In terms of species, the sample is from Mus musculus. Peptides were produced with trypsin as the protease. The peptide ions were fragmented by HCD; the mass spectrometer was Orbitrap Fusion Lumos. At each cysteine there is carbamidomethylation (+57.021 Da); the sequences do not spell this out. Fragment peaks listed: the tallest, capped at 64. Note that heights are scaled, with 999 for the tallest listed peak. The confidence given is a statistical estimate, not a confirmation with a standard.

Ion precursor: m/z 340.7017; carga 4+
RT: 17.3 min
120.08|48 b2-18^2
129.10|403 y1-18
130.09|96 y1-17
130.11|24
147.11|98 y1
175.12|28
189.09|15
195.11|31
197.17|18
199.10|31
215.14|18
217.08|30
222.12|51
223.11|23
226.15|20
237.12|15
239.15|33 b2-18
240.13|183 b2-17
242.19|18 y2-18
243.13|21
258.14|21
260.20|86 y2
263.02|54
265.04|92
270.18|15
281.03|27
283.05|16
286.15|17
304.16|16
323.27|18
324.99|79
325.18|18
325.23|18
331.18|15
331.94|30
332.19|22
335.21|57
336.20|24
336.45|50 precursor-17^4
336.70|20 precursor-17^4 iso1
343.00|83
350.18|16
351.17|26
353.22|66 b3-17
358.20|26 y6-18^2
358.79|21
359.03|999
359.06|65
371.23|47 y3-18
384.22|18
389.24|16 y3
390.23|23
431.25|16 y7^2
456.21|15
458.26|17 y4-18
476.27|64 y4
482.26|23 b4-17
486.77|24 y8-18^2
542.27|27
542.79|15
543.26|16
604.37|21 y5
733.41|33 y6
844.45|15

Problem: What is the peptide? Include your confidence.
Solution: {"QKLEKEKSELK": 0.99}

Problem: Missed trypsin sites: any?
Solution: The missed-cleavage count is 3, with no cut after K2, K5 and K7.

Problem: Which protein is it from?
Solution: Myosin-4 (Myh4, Q5SX39), residues 1219 to 1229; number of other genes with the same peptide: 2.